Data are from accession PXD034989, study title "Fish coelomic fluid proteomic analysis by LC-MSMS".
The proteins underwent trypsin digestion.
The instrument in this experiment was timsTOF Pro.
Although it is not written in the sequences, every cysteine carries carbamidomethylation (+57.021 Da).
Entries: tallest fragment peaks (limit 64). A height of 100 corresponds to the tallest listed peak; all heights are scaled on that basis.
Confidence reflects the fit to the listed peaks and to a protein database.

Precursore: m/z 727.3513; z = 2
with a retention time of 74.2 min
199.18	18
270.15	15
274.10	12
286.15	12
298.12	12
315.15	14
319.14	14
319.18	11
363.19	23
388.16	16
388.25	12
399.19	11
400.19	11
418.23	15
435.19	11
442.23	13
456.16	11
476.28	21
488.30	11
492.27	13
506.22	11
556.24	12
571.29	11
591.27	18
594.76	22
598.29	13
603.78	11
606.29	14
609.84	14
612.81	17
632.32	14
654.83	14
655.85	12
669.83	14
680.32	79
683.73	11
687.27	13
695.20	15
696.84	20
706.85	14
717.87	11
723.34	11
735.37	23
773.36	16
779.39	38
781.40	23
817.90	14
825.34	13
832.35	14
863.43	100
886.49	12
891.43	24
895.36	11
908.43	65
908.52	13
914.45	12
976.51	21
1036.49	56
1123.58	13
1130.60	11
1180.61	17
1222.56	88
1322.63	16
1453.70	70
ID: DGTGFLQCVLTDK
Confidence: 99%
Modified residues: only the fixed ones; Elemental formula: C62H100N16O22S; Theoretical neutral mass: 1452.6919 Da; Intensity explained: 26%; Bonds covered: 8 of 12; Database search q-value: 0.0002; Residues whose order the peaks leave open: G2-T3, C8-V9, T11-K13
Interpreted peaks: 863.43 (y7), 1453.70 (parent), 735.37 (y6), 363.19 (y3), 476.28 (y4), 976.51 (y8), 591.27 (b6), 1180.61 (y10), 669.83 (y12^2+), 632.32 (y11-H2O^2+), 1123.58 (y9), 274.10 (b3)